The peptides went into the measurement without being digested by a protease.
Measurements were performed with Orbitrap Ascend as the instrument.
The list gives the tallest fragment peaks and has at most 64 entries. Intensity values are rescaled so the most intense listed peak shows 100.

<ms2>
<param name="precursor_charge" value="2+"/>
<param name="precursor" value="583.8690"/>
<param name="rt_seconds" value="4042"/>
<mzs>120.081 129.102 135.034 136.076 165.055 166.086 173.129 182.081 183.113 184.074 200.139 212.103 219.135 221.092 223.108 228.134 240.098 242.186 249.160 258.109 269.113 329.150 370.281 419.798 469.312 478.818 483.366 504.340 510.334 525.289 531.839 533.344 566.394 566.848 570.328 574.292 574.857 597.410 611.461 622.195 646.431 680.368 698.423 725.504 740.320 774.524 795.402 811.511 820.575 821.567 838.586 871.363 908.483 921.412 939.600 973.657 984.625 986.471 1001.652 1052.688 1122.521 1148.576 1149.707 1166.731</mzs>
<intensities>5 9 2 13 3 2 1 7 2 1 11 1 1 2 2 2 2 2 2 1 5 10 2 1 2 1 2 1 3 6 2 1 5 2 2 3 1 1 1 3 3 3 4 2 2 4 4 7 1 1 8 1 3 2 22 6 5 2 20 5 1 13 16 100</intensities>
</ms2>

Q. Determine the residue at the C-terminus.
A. Phenylalanine (F)

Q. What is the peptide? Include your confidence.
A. NLKLKKIYF, 0.99

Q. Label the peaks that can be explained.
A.
precursor	1166.731
y7	939.600
b8	1001.652
imm Y	136.076
a2	200.139
y2	329.150
b7	838.586
y6	811.511
a8	973.657
imm F	120.081
b8-NH3	984.625
y8	1052.688
y5	698.423
b4	469.312
y1	166.086
int(LKLK)	483.366
int(KLK)	370.281
y4	570.328
b2	228.134
b6	725.504
precursor-H2O^2	574.857
b7-H2O	820.575
int(KKIY)	533.344
b7-NH3	821.567
b7^2	419.798
b5	597.410

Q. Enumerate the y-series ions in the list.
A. y1, y2, y4, y5, y6, y7 and y8.